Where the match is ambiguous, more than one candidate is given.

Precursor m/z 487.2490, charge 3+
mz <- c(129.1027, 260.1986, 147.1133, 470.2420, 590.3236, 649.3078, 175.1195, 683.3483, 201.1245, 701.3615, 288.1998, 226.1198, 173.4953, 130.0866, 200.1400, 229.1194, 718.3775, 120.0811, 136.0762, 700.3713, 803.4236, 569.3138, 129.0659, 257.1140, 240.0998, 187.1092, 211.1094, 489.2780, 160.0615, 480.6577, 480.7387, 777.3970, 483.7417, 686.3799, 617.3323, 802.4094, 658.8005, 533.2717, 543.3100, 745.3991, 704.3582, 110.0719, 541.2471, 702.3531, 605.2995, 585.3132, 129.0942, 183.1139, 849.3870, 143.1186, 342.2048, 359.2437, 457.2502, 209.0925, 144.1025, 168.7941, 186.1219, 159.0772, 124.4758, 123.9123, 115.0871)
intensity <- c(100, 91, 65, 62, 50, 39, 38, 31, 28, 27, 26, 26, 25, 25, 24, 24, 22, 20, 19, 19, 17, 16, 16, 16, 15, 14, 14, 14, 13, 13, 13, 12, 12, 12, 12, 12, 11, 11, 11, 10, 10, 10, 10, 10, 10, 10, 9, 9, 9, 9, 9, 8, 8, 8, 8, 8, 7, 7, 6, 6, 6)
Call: (+27.99)-RGLDVNKC(+58.01)EIAR
Certainty: 70%
Runners-up: something unlisted (prob. 30%)
What each peak is:
- 175.1195: y1
- 359.2437: y3
- 649.3078: y5
- 777.3970: y6
- 470.2420: b4
- 569.3138: b5
- 683.3483: b6

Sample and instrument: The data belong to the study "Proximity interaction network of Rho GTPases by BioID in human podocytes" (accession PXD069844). The sample under study is from Homo sapiens. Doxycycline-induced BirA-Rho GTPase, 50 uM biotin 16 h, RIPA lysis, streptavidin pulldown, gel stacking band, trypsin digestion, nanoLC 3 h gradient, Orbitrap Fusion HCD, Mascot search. Conditions of this sample: material: immortalized podocytes, streptavidin pulldown; treatment: BioID bait Rac1; genotype: wild type. The peptides come from proteins digested with trypsin. Analysis was carried out on Orbitrap Fusion.